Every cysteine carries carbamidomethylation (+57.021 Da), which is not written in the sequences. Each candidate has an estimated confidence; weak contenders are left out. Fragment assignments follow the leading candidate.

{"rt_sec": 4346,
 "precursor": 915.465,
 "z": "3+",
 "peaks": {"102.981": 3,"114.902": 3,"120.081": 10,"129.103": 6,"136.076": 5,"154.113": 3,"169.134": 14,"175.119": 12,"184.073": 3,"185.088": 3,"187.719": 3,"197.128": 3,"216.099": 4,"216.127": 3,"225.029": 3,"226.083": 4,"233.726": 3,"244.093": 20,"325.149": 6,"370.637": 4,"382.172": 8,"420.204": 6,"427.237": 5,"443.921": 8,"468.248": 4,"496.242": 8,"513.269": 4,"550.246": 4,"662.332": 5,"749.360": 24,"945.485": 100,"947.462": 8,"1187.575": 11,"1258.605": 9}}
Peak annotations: 175.119 y1, 420.204 y3, 662.332 y5, 749.360 y6, 945.485 y8, 1187.575 y11, 1258.605 y12, 244.093 b2, 513.269 b5, 226.083 b2-H2O, 325.149 b3-H2O, 382.172 b4-H2O, 496.242 b5-NH3, 216.099 a2, 169.134 internal PV-CO, 197.128 internal PV
Best candidate: ENVGLIVMTITNNSAGGQPVSIENMR (strong, 90%)
Molecular formula: C114H194N34O40S2 | Bonds covered: 9 of 25 | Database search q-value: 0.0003 | Neutral mass: 2743.373 Da

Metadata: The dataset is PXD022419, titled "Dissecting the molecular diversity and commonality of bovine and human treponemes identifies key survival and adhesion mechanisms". The sample: material: cell pellet. Enzymatic digestion was performed using trypsin. Instrument used: Q Exactive.